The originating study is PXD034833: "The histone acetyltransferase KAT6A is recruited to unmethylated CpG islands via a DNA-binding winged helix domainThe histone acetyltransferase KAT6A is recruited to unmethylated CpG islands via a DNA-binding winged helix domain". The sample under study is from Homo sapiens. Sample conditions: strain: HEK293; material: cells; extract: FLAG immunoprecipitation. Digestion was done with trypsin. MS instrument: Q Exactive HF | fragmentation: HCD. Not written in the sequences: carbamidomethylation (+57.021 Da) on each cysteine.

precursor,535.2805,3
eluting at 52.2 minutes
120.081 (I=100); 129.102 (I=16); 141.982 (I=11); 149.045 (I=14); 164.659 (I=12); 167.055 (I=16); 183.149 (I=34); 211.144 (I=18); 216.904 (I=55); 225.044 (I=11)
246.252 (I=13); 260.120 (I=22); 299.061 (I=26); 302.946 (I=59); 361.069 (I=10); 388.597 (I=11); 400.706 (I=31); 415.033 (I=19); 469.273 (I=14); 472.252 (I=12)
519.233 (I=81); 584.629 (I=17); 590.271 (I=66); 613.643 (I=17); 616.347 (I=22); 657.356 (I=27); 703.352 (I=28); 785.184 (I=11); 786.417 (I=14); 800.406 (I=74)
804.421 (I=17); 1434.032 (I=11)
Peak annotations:
| m/z | ion |
|---|---|
| 519.233 | y4 |
| 260.120 | y4²⁺ |
| 590.271 | y5 |
| 703.352 | y6 |
| 800.406 | y7 |
| 400.706 | y7²⁺ |
| 657.356 | b7 |
| 804.421 | b8 |
| 786.417 | b8-H2O |
| 183.149 | internal PL-CO |
| 211.144 | internal PL |
| 120.081 | immonium F |
Best candidate: STKGPSVFPLAPCSR
Confidence: 0.90
Modifications: only the fixed ones | Precursor error: +0.5 ppm | Share of listed intensity explained: 58% | Backbone bonds with an ion: 5 of 14 | Neutral mass: 1602.820 Da | Termini: one end was not made by the enzyme | Order not fixed by the main ion series: S1-V7, P12-R15